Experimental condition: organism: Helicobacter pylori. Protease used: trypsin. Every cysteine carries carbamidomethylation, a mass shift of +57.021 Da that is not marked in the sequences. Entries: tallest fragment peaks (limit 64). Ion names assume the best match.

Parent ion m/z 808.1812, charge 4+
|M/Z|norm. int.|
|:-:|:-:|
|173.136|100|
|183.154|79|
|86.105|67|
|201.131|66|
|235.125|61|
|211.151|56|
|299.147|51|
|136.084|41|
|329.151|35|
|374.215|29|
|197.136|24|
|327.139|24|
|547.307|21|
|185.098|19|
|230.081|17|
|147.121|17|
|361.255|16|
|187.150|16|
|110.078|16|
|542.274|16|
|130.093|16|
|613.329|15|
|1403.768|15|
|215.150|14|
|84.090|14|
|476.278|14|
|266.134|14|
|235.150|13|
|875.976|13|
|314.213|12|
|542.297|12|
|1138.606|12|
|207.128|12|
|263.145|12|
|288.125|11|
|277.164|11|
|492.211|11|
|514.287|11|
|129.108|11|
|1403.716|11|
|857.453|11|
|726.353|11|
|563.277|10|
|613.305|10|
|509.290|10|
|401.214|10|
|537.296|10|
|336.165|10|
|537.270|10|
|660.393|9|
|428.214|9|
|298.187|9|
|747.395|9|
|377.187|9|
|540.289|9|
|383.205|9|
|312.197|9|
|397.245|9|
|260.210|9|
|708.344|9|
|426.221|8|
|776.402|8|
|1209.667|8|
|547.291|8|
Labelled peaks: 476.278 [y4] | 547.307 [y5 +A] | 660.393 [y6 +I] | 1209.667 [y11] | 1403.768 [y13 +GH] | 875.976 [y16(2+) +PHI] | 314.213 [b3 +SLI] | 857.453 [b15(2+)] | 397.245 [b4-H2O]
Candidates: {"SLITTPIYYVNDVPHIGHAYTTLIADTLK": "highly likely"}
Mods: none
Formula: C150H233N35O44
Theoretical neutral mass: 3228.7071 Da
Error: -3.5 ppm
Explained intensity: 9%
Bond coverage: 8 of 28
Source protein: Methionine--tRNA ligase (metG, A0ABD7CCK1)
Residues: 4-32
Precursor neutral mass: 3228.696 Da
Order taken from the database: S1-I3, T4-V13, P14-H15, G17-H18, A19-L23, D26-K29